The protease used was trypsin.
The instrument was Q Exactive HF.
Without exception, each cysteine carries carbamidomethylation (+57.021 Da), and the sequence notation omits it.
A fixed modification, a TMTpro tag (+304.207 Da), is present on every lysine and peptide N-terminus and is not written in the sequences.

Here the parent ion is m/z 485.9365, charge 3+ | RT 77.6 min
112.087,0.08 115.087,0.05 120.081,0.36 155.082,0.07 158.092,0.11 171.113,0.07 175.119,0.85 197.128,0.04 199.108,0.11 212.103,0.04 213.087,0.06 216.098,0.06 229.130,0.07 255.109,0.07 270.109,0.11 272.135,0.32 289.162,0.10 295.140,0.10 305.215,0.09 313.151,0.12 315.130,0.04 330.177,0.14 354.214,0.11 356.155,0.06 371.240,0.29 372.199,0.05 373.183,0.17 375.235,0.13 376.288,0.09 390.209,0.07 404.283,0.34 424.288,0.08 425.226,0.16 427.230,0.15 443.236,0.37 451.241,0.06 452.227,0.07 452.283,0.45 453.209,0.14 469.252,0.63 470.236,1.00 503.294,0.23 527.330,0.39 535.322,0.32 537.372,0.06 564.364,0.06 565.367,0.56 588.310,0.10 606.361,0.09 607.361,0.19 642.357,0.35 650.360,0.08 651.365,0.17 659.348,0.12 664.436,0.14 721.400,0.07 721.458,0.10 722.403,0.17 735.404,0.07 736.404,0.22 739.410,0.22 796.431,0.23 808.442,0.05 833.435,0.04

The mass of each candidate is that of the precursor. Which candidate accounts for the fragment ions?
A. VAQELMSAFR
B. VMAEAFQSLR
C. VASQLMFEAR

Choose B, VMAEAFQSLR. Counting the matched b and y ions gives 2 for A, 9 for B and 2 for C.

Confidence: 99%
Matched peaks:
112.087 R-17 immonium
120.081 F immonium
158.092 y1-17
175.119 y1
305.215 cleaved tag
375.235 y3
376.288 a1
404.283 b1
503.294 y4
535.322 b2
606.361 b3
650.360 y5
721.400 y6
735.404 b4